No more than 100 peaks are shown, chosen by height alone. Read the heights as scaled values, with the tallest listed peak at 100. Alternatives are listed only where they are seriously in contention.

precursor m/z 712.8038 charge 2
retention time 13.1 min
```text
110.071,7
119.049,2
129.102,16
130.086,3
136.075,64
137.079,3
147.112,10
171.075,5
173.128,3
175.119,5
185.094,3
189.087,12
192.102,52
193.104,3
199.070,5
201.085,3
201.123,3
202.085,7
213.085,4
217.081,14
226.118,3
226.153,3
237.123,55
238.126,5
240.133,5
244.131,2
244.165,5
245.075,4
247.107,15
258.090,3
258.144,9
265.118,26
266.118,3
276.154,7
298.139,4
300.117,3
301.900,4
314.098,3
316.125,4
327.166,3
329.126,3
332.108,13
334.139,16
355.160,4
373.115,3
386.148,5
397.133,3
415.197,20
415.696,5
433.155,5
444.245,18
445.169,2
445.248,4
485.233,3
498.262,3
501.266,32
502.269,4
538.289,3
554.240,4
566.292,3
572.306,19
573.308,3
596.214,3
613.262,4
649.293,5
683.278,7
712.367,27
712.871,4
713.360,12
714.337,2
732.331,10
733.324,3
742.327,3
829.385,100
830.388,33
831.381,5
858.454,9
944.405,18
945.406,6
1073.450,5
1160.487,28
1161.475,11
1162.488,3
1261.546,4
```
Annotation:
y1: 147.112
y2: 276.154
y4: 444.245
y5: 501.266
y6: 572.306
y7: 732.331
y8: 829.385
y8(2+): 415.197
y9: 944.405
y10: 1073.450
y11: 1160.487
y12: 1261.546
b2: 265.118
b5: 596.214
y1-H2O: 129.102
y1-NH3: 130.086
y2-H2O: 258.144
b2-H2O: 247.107
b3-H2O: 334.139
a2: 237.123
internal TS-H2O: 171.075
internal DP-CO: 185.094
internal TS: 189.087
internal SE-H2O: 199.070
internal AE: 201.085
internal DP: 213.085
internal SE: 217.081
internal AGP: 226.118
internal ED: 245.075
internal PC[Carbamidomethyl]: 258.090
internal PAE: 298.139
internal SED-H2O: 314.098
internal PC[Carbamidomethyl]A: 329.126
internal SED: 332.108
internal GPAE: 355.160
internal DPC[Carbamidomethyl]: 373.115
internal PC[Carbamidomethyl]AG: 386.148
internal TSED: 433.155
internal PC[Carbamidomethyl]AGPA: 554.240
imm Y: 136.075
imm Y isotope: 137.079
a2 isotope: 238.126
y8(2+) isotope: 415.696
y4 isotope: 445.248
y5 isotope: 502.269
y6 isotope: 573.308
y8 isotope: 830.388
y9 isotope: 945.406
Best hit: YTSEDPC[Carbamidomethyl]AGPAEK (confidence 99%)
Chemical formula: C59H89N15O24S | Precursor error: +0.3 ppm | Intensity explained: 74% | Backbone bonds with an ion: 11 of 12 | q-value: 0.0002

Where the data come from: Enzyme: trypsin. MS instrument: Q Exactive | fragmentation: HCD.